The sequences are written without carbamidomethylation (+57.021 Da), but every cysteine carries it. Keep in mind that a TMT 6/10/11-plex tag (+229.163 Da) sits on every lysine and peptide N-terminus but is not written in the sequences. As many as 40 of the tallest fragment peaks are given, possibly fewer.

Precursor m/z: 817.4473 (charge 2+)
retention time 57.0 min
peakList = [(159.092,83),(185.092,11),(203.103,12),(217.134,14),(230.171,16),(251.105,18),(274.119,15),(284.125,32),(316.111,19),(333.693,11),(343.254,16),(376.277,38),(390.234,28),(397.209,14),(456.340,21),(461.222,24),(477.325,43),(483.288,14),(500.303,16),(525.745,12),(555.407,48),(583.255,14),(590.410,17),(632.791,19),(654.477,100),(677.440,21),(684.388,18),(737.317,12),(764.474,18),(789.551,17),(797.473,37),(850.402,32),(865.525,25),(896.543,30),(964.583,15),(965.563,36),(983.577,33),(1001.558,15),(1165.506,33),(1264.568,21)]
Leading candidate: GVNPSLVSWLTTM (secure)
Mods: only the fixed ones
Precursor error: +3.2 ppm
Backbone bonds with an ion: 6 of 12
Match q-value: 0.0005
Neutral mass: 1632.880 Da
Peptide ends: one end was not made by the enzyme
Peaks accounted for: [(159.092, "Imm-W"), (797.473, "b6+"), (965.563, "b8-H2O+"), (983.577, "b8+"), (896.543, "b7+"), (684.388, "b5+"), (251.105, "y2+"), (500.303, "b3+"), (230.171, "tag ion")]

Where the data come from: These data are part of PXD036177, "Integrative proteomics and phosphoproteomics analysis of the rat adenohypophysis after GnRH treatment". The analysed material came from Rattus norvegicus. The proteins had been digested by trypsin. The fragmentation method was HCD, and the measurements were made on Q Exactive HF.